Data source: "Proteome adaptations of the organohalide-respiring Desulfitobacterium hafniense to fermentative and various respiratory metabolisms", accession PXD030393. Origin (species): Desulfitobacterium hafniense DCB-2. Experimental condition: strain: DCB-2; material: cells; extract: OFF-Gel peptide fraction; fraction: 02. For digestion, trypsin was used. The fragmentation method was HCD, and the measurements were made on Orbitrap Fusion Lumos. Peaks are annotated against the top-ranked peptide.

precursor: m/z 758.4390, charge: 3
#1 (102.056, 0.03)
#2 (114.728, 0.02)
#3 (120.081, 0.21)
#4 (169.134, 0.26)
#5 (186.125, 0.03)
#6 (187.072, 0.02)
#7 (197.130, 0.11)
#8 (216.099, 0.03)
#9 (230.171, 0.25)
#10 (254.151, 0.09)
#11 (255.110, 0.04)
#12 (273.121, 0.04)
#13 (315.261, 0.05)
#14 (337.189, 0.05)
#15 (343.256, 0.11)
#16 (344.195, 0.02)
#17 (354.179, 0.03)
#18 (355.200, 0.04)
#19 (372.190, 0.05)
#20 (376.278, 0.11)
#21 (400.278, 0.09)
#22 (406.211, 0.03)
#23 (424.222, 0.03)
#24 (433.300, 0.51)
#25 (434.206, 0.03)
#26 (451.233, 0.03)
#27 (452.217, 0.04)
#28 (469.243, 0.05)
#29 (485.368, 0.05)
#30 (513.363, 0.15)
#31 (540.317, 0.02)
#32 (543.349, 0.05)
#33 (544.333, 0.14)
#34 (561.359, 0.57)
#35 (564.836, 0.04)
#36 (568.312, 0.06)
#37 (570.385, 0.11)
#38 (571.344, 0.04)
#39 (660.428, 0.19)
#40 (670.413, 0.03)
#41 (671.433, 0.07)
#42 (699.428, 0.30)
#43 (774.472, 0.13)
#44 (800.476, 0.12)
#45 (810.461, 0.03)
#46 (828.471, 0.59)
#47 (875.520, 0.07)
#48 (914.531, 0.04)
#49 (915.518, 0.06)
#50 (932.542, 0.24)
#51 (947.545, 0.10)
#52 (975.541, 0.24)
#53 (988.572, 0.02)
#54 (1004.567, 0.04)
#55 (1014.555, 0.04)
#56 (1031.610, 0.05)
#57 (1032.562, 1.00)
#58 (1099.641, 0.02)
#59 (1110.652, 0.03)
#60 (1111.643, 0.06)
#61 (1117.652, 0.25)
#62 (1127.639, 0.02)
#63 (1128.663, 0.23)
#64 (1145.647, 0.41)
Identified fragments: 376.278 is y1 +K(+229.16), 433.300 is y2 +G, 561.359 is y3 +Q, 660.428 is y4 +V, 774.472 is y5 +N, 875.520 is y6 +T, 932.542 is y7 +G, 1031.610 is y8 +V, 1128.663 is y9 +P, 564.836 is y9(2+), 343.256 is b1 +(+229.16)-I, 400.278 is b2 +G, 513.363 is b3 +L, 570.385 is b4 +G, 699.428 is b5 +E, 828.471 is b6 +E, 975.541 is b7 +F, 1032.562 is b8 +G, 1145.647 is b9 +L, 543.349 is y3-H2O, 544.333 is y3-NH3, 914.531 is y7-H2O, 915.518 is y7-NH3, 1110.652 is y9-H2O, 1111.643 is y9-NH3, 810.461 is b6-H2O, 1014.555 is b8-H2O, 1127.639 is b9-H2O, 315.261 is a1, 485.368 is a3, 671.433 is a5, 800.476 is a6, 947.545 is a7, 1004.567 is a8, 1117.652 is a9, 169.134 is internal PV-CO, 187.072 is internal GE, 197.130 is internal PV, 216.099 is internal TN, 254.151 is internal PVG, 255.110 is internal GTN-H2O, 273.121 is internal GTN, 355.200 is internal PVGT, 372.190 is internal VGTN, 469.243 is internal PVGTN, 568.312 is internal PVGTNV, 102.056 is Imm-E, 120.081 is Imm-F, 230.171 is tag ion
Call: (+229.16)-IGLGEEFGLPVGTNVQGK(+229.16), confident
Mods: a TMT 6/10/11-plex tag on the N-terminus and a TMT 6/10/11-plex tag on K18; Molecular formula: C97[13C]8H171N23[15N]2O30; Precursor error: +5.2 ppm; Bond coverage: 17 of 17; Protein match: Hydrogenase, Fe-only (Dhaf_4621, B8FXM1); Measured neutral mass: 2272.295 Da; Order taken from the database: none